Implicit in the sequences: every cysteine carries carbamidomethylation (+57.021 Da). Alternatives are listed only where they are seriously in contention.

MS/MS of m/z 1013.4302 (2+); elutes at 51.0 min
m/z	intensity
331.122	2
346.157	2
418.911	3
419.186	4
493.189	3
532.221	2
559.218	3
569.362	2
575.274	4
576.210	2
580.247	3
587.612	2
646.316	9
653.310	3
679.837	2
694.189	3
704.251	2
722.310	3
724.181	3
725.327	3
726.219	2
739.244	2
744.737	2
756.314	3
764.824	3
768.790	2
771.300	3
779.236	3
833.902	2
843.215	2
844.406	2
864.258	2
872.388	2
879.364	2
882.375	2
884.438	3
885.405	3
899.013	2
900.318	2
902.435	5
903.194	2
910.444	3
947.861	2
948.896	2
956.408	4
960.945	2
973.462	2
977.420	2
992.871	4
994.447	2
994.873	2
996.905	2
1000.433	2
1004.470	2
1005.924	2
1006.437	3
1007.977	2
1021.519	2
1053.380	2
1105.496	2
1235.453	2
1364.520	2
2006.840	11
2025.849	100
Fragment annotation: 419.186 is y3 +EDR, 575.274 is y5 +GV, 646.316 is y6 +A, 902.435 is y8 +QQ, 973.462 is y9 +A, 956.408 is y18 2+, 559.218 is b6, 1053.380 is b10, 884.438 is y8-H2O, 885.405 is y8-NH3, 725.327 is y13-H2O 2+, 1235.453 is b12-NH3, 2025.849 is parent
Candidate: NNGDGTFTDMAQQAGVEDR
Match probability: 90%
Error: -1.8 ppm | Intensity explained: 53% | Backbone bonds with an ion: 7 of 18 | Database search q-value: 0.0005 | Measured neutral mass: 2024.846 Da | Order not shown by the fragments: N2-T6, F7-M10, G15-V16, E17-R19

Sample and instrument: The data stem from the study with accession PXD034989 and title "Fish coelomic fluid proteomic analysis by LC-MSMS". Digestion: trypsin. Tandem mass spectra were obtained on timsTOF Pro.